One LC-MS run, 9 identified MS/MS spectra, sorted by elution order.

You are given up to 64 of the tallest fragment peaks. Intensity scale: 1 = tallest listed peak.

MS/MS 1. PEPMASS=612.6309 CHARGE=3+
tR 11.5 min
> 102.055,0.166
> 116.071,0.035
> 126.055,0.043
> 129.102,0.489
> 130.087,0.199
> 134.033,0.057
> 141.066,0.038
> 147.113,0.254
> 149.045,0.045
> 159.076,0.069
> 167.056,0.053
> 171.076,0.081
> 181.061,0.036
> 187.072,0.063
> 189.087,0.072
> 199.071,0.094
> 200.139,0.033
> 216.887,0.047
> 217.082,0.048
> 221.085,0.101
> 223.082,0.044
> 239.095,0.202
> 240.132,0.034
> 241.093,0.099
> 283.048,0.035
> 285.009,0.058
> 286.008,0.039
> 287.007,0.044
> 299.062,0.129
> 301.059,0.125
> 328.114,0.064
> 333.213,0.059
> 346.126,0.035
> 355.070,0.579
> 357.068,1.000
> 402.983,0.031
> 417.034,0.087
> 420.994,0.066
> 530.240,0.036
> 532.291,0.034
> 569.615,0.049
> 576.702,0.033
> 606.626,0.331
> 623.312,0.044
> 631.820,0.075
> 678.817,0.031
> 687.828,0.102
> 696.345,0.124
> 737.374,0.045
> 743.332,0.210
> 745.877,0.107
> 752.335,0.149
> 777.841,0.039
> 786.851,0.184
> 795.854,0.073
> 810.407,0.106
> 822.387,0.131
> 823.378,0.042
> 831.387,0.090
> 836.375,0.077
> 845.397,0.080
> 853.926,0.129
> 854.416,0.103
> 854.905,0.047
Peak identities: 147.113 y1, 333.213 y3, 631.820 y11++, 696.345 y12++, 745.877 y13++, 810.407 y14++, 853.926 y15++, 569.615 y15+++, 217.082 b2, 346.126 b3, 752.335 b13++, 795.854 b14++, 845.397 b15++, 129.102 y1-H2O, 130.087 y1-NH3, 623.312 y11-NH3++, 687.828 y12-NH3++, 737.374 y13-NH3++, 199.071 b2-H2O, 328.114 b3-H2O, 743.332 b13-H2O++, 786.851 b14-H2O++, 836.375 b15-H2O++, 102.055 a1, 189.087 a2, 606.626 prec-H2O+++
Top hit: ESEVEAEQRRSSDSVK
Est. probability: 0.99

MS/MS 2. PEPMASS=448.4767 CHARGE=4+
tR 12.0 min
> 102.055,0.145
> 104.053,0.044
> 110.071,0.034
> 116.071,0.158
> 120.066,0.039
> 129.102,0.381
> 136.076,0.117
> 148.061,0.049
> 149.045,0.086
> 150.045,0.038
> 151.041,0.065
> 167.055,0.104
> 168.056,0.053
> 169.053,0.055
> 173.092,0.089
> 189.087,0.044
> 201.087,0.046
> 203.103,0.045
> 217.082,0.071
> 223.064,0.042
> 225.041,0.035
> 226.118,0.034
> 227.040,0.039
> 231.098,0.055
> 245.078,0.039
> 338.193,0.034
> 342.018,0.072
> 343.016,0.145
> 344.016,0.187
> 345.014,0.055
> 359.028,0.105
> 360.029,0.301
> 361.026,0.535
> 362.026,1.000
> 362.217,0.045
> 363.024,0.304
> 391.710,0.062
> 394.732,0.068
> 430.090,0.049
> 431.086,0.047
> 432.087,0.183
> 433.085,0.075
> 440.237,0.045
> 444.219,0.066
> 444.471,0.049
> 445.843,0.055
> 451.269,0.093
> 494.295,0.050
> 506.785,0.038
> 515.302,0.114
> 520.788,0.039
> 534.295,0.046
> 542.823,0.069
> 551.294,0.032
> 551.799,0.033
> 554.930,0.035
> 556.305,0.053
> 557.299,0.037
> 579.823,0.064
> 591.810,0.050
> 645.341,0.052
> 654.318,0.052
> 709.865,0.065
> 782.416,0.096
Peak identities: 394.732 y6++, 451.269 y7++, 515.302 y8++, 579.823 y9++, 645.341 y10++, 709.865 y11++, 554.930 y13+++, 506.785 y8-NH3++, 226.118 b2-H2O, 444.219 prec-NH3++++, 102.055 immonium E, 104.053 immonium M, 444.471 prec-NH3++++ isotope
Top hit: KDEEMEQIKRNSQR
Est. probability: 0.90

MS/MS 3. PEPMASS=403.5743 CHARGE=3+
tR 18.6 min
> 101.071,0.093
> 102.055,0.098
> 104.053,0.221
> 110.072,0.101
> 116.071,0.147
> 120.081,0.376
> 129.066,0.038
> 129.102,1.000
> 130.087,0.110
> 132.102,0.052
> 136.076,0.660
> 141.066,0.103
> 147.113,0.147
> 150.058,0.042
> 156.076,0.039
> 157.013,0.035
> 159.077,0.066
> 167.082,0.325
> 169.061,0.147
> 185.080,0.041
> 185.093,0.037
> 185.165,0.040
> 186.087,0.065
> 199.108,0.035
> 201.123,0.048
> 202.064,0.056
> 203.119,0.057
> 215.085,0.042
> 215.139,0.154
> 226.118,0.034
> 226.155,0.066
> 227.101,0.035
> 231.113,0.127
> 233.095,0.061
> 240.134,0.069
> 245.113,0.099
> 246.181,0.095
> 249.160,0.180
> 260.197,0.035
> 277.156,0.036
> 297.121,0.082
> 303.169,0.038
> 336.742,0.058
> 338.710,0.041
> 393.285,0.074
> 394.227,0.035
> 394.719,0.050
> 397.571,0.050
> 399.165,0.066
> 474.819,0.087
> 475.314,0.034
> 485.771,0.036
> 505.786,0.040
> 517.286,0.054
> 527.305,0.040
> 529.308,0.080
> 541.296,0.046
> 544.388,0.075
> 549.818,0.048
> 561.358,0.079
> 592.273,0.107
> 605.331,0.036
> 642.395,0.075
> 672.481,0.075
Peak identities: 147.113 y1, 246.181 y2, 544.388 y5, 672.481 y6, 336.742 y6++, 393.285 y7++, 474.819 y8++, 129.102 y1-H2O, 130.087 y1-NH3, 102.055 a1, 233.095 a2, 397.571 prec-H2O+++, 104.053 immonium M, 136.076 immonium Y
Top hit: EMYLKGKLVK
Est. probability: 0.99

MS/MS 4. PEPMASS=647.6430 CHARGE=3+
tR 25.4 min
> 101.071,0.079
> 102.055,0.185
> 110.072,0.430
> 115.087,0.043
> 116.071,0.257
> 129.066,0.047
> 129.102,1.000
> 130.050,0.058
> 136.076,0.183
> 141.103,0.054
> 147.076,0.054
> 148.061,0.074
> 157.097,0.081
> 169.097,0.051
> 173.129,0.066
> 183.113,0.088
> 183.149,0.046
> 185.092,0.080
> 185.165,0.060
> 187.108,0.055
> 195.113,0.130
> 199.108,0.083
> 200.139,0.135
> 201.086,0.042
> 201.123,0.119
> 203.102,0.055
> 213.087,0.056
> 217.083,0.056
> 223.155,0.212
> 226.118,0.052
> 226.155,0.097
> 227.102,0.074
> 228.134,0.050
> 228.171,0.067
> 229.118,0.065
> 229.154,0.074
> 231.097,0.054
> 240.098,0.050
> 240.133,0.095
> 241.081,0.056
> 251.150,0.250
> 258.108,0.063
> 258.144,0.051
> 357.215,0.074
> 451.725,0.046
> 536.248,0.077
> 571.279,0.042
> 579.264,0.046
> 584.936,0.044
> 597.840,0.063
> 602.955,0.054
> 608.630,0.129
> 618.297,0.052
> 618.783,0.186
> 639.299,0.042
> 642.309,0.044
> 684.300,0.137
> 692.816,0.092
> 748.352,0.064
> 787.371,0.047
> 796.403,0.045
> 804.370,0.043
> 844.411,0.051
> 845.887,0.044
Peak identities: 845.887 y15++, 251.150 b2, 618.783 b11++, 684.300 b12++, 748.352 b13++, 223.155 a2, 101.071 immonium Q, 102.055 immonium E, 110.072 immonium H
Top hit: HLDDAVRGQEDMKEQVA
Est. probability: 0.90

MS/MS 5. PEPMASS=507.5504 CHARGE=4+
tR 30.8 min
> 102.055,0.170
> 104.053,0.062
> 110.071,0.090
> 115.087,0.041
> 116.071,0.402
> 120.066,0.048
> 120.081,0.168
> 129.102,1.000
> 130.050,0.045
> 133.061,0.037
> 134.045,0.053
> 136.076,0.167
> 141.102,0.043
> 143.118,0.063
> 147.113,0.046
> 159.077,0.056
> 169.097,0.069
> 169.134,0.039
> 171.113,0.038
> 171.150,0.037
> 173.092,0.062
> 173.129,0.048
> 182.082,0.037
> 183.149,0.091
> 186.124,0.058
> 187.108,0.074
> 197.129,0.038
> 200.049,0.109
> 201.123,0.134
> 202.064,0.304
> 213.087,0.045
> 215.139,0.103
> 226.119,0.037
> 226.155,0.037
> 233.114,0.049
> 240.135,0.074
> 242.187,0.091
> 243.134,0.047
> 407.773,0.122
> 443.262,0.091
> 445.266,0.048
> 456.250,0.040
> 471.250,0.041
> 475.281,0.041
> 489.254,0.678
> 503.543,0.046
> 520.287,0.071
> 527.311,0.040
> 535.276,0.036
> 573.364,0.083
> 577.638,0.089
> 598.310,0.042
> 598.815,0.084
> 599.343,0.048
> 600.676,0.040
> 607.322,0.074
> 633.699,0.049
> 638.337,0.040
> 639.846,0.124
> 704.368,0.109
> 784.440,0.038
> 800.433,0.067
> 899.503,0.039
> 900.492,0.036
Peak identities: 134.045 y1, 233.114 y2, 573.364 y5, 407.773 y7++, 600.676 y16+++, 633.699 y17+++, 599.343 b6, 607.322 b11++, 598.310 b11-H2O++, 598.815 b11-NH3++, 102.055 immonium E
Top hit: KVGKADKEIEDLKIKVVD
Est. probability: 0.90

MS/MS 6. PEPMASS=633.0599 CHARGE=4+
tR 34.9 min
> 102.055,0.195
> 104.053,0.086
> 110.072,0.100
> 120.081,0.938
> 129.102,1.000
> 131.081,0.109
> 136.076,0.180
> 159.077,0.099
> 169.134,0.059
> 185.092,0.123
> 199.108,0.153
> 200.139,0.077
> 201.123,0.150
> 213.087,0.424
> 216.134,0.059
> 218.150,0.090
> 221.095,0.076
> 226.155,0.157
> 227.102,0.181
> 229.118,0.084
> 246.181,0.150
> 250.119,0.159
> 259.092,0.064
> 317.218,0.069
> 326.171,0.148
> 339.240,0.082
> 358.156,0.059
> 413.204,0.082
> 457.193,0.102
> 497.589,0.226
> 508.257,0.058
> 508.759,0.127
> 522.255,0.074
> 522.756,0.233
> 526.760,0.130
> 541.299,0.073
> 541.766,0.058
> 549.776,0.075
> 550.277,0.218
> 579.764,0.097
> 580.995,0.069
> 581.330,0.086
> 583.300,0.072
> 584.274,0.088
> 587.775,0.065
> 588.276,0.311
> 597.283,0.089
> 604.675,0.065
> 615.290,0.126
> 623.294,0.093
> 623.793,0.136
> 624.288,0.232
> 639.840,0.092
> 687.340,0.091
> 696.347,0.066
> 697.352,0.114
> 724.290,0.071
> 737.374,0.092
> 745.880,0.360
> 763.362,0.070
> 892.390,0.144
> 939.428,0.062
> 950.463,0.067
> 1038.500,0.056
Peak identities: 246.181 y2, 317.218 y3, 950.463 y8, 583.300 y10++, 639.840 y11++, 697.352 y12++, 745.880 y13++, 497.589 y13+++, 763.362 b6, 737.374 y13-NH3++, 250.119 a2, 326.171 int PDL, 413.204 int PDLS, 541.299 int PDLSK, 102.055 immonium E, 104.053 immonium M, 110.072 immonium H, 120.081 immonium F, 136.076 immonium Y
Top hit: NYKVEEEFPDLSKHNNHMAKV
Est. probability: 0.90

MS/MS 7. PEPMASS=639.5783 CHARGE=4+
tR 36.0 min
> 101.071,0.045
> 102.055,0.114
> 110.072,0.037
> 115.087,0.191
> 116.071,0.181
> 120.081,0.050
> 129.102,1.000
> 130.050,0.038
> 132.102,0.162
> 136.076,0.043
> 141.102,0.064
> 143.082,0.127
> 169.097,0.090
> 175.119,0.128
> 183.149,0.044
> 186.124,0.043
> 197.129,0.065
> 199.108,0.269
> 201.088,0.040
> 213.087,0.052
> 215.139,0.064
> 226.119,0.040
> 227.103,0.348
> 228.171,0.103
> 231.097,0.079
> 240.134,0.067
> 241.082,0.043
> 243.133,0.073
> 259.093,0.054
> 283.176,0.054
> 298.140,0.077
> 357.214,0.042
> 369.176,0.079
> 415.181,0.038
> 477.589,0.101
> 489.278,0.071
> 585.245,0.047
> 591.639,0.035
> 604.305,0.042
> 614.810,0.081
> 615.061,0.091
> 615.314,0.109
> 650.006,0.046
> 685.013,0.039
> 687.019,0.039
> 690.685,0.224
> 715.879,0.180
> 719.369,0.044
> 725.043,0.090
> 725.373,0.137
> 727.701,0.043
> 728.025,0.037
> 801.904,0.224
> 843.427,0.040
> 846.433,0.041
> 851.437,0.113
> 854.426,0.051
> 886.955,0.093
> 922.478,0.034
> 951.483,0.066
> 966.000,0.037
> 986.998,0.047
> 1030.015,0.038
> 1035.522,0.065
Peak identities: 175.119 y1, 489.278 y4, 604.305 y5, 846.433 y7, 715.879 y11++, 477.589 y11+++, 801.904 y13++, 851.437 y14++, 886.955 y15++, 591.639 y15+++, 951.483 y16++, 986.998 y17++, 1035.522 y18++, 690.685 y18+++, 614.810 y21++++, 228.171 b2, 357.214 b3, 854.426 b8, 298.140 int EPA, 369.176 int PAEA, 102.055 immonium E, 615.061 y21++++ isotope, 615.314 y21++++ 2nd isotope
Top hit: VKEEPAEAVGDWRKNIEDKADR
Est. probability: 0.99

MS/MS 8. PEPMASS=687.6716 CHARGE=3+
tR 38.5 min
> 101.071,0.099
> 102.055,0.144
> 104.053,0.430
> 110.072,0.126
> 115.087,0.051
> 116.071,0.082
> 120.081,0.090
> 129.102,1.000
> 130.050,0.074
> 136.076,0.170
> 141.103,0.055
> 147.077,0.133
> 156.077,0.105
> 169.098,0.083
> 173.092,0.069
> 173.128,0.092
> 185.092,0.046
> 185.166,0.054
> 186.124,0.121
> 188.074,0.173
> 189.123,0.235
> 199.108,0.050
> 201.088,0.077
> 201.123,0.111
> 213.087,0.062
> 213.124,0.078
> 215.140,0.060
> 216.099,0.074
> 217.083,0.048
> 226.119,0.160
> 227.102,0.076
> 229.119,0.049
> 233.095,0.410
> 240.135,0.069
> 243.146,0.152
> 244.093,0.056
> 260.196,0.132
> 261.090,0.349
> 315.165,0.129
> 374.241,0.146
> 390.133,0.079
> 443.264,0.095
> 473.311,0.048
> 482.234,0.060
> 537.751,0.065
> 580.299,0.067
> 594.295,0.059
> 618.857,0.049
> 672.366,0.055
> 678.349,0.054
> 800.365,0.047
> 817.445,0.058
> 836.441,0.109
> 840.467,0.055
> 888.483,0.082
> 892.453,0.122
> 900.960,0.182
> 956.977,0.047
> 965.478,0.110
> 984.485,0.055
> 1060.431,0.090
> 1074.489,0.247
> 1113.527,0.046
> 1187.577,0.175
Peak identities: 260.196 y2, 374.241 y3, 473.311 y4, 817.445 y7, 888.483 y8, 672.366 y12++, 836.441 y15++, 900.960 y16++, 965.478 y17++, 261.090 b2, 390.133 b3, 1060.431 b9, 892.453 y16-NH3++, 956.977 y17-NH3++, 233.095 a2, 315.165 int SQV, 101.071 immonium Q, 102.055 immonium E, 104.053 immonium M
Top hit: MEEAQERADIAESQVNKL
Est. probability: 0.99

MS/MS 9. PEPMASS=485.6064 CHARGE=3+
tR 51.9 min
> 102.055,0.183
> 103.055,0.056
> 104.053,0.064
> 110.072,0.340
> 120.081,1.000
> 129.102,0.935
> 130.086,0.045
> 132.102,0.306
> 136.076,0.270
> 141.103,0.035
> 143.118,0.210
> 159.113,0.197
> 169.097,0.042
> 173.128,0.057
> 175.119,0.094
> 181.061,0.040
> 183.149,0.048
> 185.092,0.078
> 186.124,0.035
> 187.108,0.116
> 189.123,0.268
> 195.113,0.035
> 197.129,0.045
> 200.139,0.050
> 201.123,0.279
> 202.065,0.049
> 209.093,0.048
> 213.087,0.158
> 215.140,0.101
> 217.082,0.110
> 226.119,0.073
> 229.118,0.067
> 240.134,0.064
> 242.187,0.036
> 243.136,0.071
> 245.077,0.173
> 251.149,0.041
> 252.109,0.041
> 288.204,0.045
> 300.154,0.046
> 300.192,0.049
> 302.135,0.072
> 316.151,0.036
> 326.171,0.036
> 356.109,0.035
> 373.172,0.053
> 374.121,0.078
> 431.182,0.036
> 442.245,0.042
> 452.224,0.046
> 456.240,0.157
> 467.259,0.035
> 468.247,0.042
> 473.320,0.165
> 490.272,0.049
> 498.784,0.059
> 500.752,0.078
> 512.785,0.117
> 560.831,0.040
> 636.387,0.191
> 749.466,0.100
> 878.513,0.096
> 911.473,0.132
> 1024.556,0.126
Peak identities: 132.102 y1, 189.123 y2, 911.473 b8, 456.240 b8++, 1024.556 b9, 512.785 b9++, 300.154 y3-H2O, 102.055 immonium E, 110.072 immonium H, 120.081 immonium F
Top hit: KVIHDNFGIIEGL
Est. probability: 0.90

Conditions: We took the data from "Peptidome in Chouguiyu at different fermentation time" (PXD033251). The sample was taken from Siniperca chuatsi. The study profiles the peptidome of Chouguiyu, a traditional fermented mandarin fish, after 0, 4 and 8 days of fermentation, with three samples per time point. It aims to identify ACE inhibitory peptides, their precursor proteins, and the microbes whose proteases may form them. Experimental condition: material: fermented fish (Chouguiyu); treatment: spontaneous fermentation; time: 8 days fermentation; extract: peptide extract (0.01 M HCl, ethanol deproteinised). Keep in mind that nobody digested this sample with a protease before measuring it. Instrument: Q Exactive HF, HCD.